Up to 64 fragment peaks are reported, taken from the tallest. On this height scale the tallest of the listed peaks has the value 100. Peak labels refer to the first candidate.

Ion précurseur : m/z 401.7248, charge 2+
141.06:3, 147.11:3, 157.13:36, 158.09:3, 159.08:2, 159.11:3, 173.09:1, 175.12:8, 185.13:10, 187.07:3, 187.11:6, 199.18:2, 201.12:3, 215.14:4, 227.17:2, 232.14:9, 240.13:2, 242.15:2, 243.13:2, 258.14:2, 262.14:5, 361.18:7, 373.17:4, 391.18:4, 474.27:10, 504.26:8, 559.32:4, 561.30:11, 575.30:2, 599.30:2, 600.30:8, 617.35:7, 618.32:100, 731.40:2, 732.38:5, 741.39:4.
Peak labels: 157.13 (a2) | 158.09 (y1-NH3) | 159.08 (int. EG-CO) | 175.12 (y1) | 185.13 (b2) | 187.07 (int. EG) | 201.12 (int. SI) | 215.14 (int. IE-CO) | 232.14 (y2) | 240.13 (int. LGS-H2O) | 242.15 (b3) | 243.13 (int. IE) | 258.14 (int. LGS) | 361.18 (y3) | 474.27 (y4) | 561.30 (y5) | 600.30 (y6-H2O) | 618.32 (y6) | 731.40 (y7)
Call: ALGSIEGR
Probability: 99%
Mods: none | Elemental formula: C33H59N11O12 | Calculated mass: 801.4345 Da | Bond coverage: 7 of 7 | From protein: mRNA export factor RAE1 (RAE1, P78406) | Residues: 232-239 | Precursor neutral mass: 801.435 Da

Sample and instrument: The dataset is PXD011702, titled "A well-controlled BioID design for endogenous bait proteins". The sample was prepared from Homo sapiens. Sample conditions: strain: HCT116; material: cells; treatment: doxorubicin and biotin; dose: doxorubicin 1 µM; biotin 50 µM; time: 24 h; medium: McCoy's 5A with dialyzed FBS; extract: streptavidin enrichment of biotinylated proteins. The proteins had been digested by trypsin. The mass spectrometer was Q Exactive. The peak lists were processed by MaxQuant, which moves fragments of known charge to their 1+ m/z.